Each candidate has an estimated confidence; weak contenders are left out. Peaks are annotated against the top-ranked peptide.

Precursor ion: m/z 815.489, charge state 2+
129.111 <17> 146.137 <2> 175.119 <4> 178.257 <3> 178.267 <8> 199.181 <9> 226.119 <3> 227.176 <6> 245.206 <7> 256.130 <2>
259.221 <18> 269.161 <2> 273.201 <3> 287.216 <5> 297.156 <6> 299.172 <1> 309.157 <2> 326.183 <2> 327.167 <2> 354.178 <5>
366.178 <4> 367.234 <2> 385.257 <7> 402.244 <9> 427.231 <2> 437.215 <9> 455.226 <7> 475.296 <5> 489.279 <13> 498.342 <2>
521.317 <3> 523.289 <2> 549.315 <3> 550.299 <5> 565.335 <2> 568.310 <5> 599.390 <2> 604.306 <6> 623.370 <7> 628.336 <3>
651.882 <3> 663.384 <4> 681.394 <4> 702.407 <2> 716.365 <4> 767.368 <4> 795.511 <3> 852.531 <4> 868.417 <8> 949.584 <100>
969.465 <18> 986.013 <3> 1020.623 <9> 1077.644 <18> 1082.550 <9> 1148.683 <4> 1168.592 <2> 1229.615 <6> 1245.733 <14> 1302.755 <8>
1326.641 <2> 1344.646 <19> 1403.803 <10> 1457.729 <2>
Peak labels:
175.119  y1+ +R
385.257  y3+ +PI
498.342  y4+ +L
599.390  y5+ +T
795.511  y7+ +PV
852.531  y8+ +G
949.584  y9+ +P
475.296  y9++
1020.623  y10+ +A
1077.644  y11+ +G
1148.683  y12+ +A
623.370  y13++ +P
1302.755  y14+ +G
651.882  y14++
1403.803  y15+ +T
702.407  y15++
227.176  b2+ +LI
681.394  b8+
1245.733  b14+
367.234  b4-H2O+
663.384  b8-H2O+
199.181  a2+
226.119  internal-GPA
256.130  internal-TGP
297.156  internal-PAGA
327.167  internal-TGPA
565.335  internal-PGPVTL
ID: LITGPAGAPGPVTLPIR, probability 99%
Share of listed intensity explained: 53%
Backbone bonds with an ion: 13 of 16
Protein: Hypothetical conserved protein (RHE_CH00980, Q2KBJ5)
Measured neutral mass: 1628.963 Da
Residues whose order the peaks leave open: P11-V12, P15-I16

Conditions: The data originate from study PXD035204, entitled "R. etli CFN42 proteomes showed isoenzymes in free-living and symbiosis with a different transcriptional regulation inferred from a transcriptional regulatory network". Organism(s): Rhizobium etli CFN 42. Recorded for this sample: strain: CFN42; material: free-living cells; setting: free-living culture; time: 6 h growth; medium: minimal medium with ammonium chloride and succinate. The digesting enzyme was trypsin. MS2 spectra: HCD, acquired on LTQ.